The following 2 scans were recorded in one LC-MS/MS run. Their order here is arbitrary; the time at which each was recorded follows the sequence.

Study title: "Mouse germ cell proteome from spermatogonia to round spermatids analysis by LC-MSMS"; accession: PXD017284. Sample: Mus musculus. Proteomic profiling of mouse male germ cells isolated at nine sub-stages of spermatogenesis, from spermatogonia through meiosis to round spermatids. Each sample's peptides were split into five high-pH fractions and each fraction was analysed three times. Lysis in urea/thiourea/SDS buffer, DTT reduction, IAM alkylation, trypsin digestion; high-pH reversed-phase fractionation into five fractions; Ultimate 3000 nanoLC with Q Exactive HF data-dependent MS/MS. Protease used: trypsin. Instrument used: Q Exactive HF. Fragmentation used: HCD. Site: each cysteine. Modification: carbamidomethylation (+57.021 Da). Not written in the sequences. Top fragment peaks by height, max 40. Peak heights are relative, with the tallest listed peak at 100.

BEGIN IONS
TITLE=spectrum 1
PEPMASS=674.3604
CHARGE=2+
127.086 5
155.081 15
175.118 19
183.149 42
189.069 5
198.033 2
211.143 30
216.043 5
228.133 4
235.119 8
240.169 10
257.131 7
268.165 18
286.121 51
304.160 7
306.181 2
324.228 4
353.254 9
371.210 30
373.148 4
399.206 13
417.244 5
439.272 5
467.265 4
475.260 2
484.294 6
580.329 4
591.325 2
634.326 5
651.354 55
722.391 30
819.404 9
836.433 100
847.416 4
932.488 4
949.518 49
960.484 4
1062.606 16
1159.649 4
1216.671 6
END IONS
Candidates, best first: {"MGPLINAPHLER": "very high, 99%"}
Peak labels:
internal-GP-CO: 127.09
internal-GP: 155.08
y1: 175.12
internal-PL-CO: 183.15
b2: 189.07
internal-PL: 211.14
internal-IN: 228.13
internal-PH: 235.12
internal-GPL: 268.17
b3: 286.12
y2: 304.16
internal-PLI: 324.23
a4: 371.21
b4: 399.21
y3: 417.24
y8++: 475.26
y10++: 580.33
y5-NH3: 634.33
y5: 651.35
y6: 722.39
y7-NH3: 819.40
y7: 836.43
y8-NH3: 932.49
y8: 949.52
y9: 1062.61
y10: 1159.65
y11: 1216.67
tR = 50.4 min

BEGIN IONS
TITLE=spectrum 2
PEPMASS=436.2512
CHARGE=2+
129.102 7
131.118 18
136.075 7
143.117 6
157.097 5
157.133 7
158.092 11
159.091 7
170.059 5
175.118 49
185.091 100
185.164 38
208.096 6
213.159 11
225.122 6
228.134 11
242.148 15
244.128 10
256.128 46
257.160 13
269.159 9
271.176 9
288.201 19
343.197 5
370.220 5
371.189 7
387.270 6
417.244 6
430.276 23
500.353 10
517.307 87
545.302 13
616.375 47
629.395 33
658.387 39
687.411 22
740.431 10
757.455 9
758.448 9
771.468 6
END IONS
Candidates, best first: {"[Acetyl]-AAAVSGVVR": "very high, 99%"}
Peak labels:
a2: 157.10
y1-NH3: 158.09
y1: 175.12
b2: 185.09
a3: 228.13
internal-AAV: 242.15
internal-VSG: 244.13
b3: 256.13
y2-NH3: 257.16
internal-VSGV: 343.20
y4: 430.28
y5: 517.31
y6: 616.38
y7: 687.41
y8: 758.45
tR = 45.8 min